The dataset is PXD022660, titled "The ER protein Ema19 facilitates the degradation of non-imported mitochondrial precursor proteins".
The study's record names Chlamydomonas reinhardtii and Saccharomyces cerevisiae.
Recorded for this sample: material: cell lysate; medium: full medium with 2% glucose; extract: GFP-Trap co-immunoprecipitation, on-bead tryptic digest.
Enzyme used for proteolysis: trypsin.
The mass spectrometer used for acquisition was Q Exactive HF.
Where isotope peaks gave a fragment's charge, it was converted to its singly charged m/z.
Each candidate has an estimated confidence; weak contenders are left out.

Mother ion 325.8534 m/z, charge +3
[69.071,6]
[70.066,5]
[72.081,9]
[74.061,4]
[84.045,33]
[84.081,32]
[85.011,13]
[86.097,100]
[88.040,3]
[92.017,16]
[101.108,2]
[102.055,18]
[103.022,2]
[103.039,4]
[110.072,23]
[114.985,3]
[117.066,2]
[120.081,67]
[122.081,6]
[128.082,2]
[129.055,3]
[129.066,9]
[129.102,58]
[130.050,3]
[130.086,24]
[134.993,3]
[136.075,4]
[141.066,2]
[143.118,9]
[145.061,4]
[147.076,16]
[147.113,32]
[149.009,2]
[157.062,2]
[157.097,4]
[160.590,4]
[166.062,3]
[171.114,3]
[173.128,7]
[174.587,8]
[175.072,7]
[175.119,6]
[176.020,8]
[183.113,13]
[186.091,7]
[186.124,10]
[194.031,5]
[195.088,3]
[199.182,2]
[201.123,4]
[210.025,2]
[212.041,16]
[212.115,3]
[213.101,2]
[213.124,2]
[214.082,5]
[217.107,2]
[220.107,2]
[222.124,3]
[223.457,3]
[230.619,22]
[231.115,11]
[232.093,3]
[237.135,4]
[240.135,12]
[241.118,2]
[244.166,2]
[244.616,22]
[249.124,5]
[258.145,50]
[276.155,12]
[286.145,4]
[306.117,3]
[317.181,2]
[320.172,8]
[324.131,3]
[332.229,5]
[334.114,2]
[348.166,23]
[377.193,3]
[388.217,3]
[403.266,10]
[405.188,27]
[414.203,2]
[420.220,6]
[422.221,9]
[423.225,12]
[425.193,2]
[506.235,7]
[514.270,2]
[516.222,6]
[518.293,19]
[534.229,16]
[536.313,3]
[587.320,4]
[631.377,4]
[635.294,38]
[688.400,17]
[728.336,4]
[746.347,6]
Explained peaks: y1 +K at 147.113; y1^2+ at 74.061; y3 +GK at 332.229; y4 +A at 403.266; y5 +D at 518.293; y6 +I at 631.377; y7 +G at 688.400; y8^2+ +S at 388.217; b2 +IS at 201.123; y1-H2O at 129.102; y1-NH3 at 130.086; y9-NH3^2+ at 423.225; b2-H2O at 183.113; a2 at 173.128; internal-SSG-H2O at 214.082; internal-SSG at 232.093; internal-SGI-H2O at 240.135; internal-SGI at 258.145; K-NH3 immonium at 84.081; L/I immonium at 86.097; D immonium at 88.040; K immonium at 101.108
Potential peptides: {"ISSGIDAGKK": "99%"}
Modifications: none; Precursor error: -1.3 ppm; Bond coverage: 7 of 9; Species: Saccharomyces cerevisiae; Observed mass: 974.538 Da